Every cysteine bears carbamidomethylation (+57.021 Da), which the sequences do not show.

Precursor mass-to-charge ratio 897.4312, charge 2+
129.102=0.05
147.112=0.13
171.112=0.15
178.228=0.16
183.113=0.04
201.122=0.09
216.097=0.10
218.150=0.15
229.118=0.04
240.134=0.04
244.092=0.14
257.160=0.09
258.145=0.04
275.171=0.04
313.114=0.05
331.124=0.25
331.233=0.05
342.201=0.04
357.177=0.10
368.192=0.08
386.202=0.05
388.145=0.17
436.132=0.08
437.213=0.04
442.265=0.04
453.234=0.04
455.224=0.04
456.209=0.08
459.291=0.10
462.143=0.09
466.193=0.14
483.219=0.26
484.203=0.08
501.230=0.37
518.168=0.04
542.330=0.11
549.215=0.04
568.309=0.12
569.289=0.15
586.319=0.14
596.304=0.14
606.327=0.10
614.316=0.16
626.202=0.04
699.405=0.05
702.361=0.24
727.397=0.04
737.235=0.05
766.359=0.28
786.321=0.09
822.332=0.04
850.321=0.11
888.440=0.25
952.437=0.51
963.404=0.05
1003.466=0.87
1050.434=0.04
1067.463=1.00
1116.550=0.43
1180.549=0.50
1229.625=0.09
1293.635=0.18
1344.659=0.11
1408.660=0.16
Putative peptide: LGSQDLLN(+0.98)WCM(+15.99)QIAK - 0.99
Explained intensity: 86% | Bonds covered: 13 of 14 | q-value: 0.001 | From protein: Receptor tyrosine-protein kinase erbB-2 (ERBB2, P04626)
Fragment assignments: y1 at 147.112, y2 at 218.150, y3 at 331.233, y4 at 459.291, y5 at 606.327, y6 at 766.359, y7 at 952.437, y8 at 1067.463, y9 at 1180.549, y10 at 1293.635, y11 at 1408.660, b2 at 171.112, b3 at 258.145, b4 at 386.202, b5 at 501.230, b6 at 614.316, b7 at 727.397, y1-H2O at 129.102, y2-NH3 at 201.122, y4-NH3 at 442.265, y5-CH4SO at 542.330, y6-CH4SO at 702.361, y7-CH4SO at 888.440, y8-CH4SO at 1003.466, y8-NH3 at 1050.434, y9-CH4SO at 1116.550, y10-CH4SO at 1229.625, y11-CH4SO at 1344.659, b3-H2O at 240.134, b4-H2O at 368.192, b5-H2O at 483.219, b5-NH3 at 484.203, b6-H2O at 596.304, a6 at 586.319, a7 at 699.405, internal SQ at 216.097, internal DL at 229.118, internal QD at 244.092, internal SQD-H2O at 313.114, internal SQD at 331.124, internal DLL at 342.201, internal QDL at 357.177, internal GSQD at 388.145, internal CM(+15.99)Q at 436.132, internal N(+0.98)WC at 462.143, internal CM(+15.99)QI at 549.215

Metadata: The sample is from Homo sapiens. Experimental condition: material: ErbB2 immunoprecipitate, gel band. Digested with trypsin. Peptides were fragmented with HCD and the spectra were recorded on Orbitrap Fusion.